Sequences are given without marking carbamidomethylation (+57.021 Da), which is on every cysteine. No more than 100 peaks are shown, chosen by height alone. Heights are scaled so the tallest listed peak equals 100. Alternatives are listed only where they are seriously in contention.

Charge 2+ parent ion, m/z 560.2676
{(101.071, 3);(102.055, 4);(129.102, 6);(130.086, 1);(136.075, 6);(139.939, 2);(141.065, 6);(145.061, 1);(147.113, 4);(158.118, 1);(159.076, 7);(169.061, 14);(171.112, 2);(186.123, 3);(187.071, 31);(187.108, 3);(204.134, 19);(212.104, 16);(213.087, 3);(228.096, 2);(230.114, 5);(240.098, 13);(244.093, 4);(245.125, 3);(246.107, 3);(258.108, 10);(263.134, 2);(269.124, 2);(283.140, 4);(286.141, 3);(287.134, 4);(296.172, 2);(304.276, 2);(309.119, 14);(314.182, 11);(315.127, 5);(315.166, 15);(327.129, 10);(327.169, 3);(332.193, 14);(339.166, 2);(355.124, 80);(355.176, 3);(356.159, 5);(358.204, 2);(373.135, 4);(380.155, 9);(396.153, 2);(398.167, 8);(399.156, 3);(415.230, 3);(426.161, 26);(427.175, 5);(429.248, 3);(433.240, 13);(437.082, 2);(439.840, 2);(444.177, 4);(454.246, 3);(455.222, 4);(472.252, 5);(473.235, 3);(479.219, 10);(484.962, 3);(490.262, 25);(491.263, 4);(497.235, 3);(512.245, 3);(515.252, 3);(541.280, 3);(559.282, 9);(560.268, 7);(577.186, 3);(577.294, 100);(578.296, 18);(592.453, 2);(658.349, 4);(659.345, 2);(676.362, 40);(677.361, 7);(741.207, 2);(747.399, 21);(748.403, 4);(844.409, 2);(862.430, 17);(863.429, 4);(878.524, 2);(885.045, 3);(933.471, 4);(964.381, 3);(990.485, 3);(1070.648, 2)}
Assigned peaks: 147.11 = y1; 204.13 = y2; 332.19 = y3; 433.24 = y4; 490.26 = y5; 577.29 = y6; 676.36 = y7; 747.40 = y8; 862.43 = y9; 933.47 = y10; 990.49 = y11; 187.07 = b2; 258.11 = b3; 373.14 = b4; 444.18 = b5; 129.10 = y1-H2O; 130.09 = y1-NH3; 186.12 = y2-H2O; 187.11 = y2-NH3; 314.18 = y3-H2O; 315.17 = y3-NH3; 415.23 = y4-H2O; 472.25 = y5-H2O; 473.24 = y5-NH3; 658.35 = y7-H2O; 844.41 = y9-H2O; 169.06 = b2-H2O; 240.10 = b3-H2O; 355.12 = b4-H2O; 426.16 = b5-H2O; 102.06 = a1; 159.08 = a2; 230.11 = a3; 560.27 = p²⁺; 145.06 = internal SG; 171.11 = internal AV; 228.10 = internal SGT-H2O; 244.09 = internal GAD; 246.11 = internal SGT; 269.12 = internal GTQ-H2O; 286.14 = internal DAV; 287.13 = internal GTQ; 315.13 = internal GADA; 101.07 = immonium Q; 491.26 = y5 M+1; 578.30 = y6 M+1; 677.36 = y7 M+1; 748.40 = y8 M+1; 863.43 = y9 M+1
Peptide matches:
  EGADAVSGTQGK (confident)
Chemical formula: C44H74N14O20
Share of listed intensity explained: 77%
Bond coverage: 11 of 11
Observed mass: 1118.521 Da
Order not fixed by the main ion series: none

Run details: Recorded for this sample: run type: standard. Note that fragmentation was by HCD. The peptides are synthetic standards.